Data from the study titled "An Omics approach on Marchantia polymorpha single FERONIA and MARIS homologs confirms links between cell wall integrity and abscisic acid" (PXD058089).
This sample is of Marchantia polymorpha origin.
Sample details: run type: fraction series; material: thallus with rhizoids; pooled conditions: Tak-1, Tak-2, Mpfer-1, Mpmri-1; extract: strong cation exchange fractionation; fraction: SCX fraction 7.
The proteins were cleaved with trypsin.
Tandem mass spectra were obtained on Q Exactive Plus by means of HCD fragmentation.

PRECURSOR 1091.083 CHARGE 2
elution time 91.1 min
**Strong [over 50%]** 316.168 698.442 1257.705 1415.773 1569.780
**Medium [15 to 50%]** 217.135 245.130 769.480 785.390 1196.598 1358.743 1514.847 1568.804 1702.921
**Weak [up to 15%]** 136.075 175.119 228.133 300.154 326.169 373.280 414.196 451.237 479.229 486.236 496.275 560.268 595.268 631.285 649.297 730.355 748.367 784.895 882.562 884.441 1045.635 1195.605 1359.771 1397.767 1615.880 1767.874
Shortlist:
  MLAYSTVGTPDYIAPEVLLK (99%)
Calculated mass: 2180.1439 Da | Cleavages seen: 13 of 19 | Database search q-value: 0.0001 | Precursor neutral mass: 2180.151 Da
What each peak is:
immonium Y: 136.075
a2: 217.135
b2: 245.130
b3: 316.168
internal PEV: 326.169
y3: 373.280
a4: 451.237
b4: 479.229
internal PDYIA: 560.268
b6-H2O: 649.297
y6: 698.442
b7-H2O: 748.367
y7: 769.480
y8: 882.562
y9: 1045.635
y11: 1257.705
y12: 1358.743
y13-H2O: 1397.767
y13: 1415.773
y14: 1514.847
y15: 1615.880
y16: 1702.921